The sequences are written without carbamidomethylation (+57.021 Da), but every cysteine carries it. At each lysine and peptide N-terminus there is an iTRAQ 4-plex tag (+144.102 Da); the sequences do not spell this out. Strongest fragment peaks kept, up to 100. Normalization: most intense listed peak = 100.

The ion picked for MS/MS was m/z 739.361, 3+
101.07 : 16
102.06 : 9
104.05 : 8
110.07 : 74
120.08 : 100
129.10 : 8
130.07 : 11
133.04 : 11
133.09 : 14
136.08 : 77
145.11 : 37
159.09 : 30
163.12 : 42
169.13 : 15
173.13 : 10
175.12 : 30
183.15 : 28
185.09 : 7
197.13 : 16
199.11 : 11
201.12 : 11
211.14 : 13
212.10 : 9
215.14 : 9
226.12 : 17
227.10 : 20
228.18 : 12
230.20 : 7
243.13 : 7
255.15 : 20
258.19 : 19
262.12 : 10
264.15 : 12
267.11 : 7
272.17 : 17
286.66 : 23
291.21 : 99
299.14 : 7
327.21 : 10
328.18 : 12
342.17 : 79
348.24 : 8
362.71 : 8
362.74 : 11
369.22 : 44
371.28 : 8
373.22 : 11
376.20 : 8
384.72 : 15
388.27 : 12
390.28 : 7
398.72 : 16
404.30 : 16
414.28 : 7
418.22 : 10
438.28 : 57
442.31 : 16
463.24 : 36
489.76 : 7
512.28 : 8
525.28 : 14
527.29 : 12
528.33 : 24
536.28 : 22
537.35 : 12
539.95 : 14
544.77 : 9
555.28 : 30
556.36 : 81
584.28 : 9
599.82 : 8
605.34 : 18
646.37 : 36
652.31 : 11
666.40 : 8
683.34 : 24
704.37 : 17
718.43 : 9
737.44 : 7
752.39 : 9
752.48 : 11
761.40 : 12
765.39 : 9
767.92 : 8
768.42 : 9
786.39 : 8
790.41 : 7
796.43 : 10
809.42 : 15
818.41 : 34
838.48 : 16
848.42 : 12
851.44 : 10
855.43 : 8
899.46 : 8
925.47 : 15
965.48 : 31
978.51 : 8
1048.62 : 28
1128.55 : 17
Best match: ICHQIEYYFGDFNLPR - 0.99
Modified residues: only the fixed ones | Chemical formula: C100[13C]3H146N25[15N]O27S | Calculated mass: 2215.0642 Da | Bond coverage: 13 of 15 | Protein match: Lupus La protein homolog (Ssb, P32067) | Location: 17-32 | Precursor neutral mass: 2215.061 Da | Stretches of unproven order: F12-L14
Identified fragments: 101.07 (Imm-Q), 102.06 (Imm-E), 110.07 (Imm-H), 120.08 (Imm-F), 133.04 (Imm-C(cam)), 136.08 (Imm-Y), 145.11 (whole tag), 175.12 (y1), 230.20 (a1), 255.15 (y2-NH3), 258.19 (b1), 272.17 (y2), 342.17 (b4^2), 398.72 (b5^2), 418.22 (b2), 463.24 (b6^2), 527.29 (a3), 544.77 (b7^2), 555.28 (b3), 646.37 (y5), 683.34 (b4), 761.40 (y6), 796.43 (b5), 818.41 (y7), 925.47 (b6), 965.48 (y8), 1128.55 (y9)

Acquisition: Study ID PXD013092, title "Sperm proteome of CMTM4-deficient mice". The sample was prepared from Mus musculus. The peptides come from proteins digested with trypsin. Mass spectrometer: Q Exactive.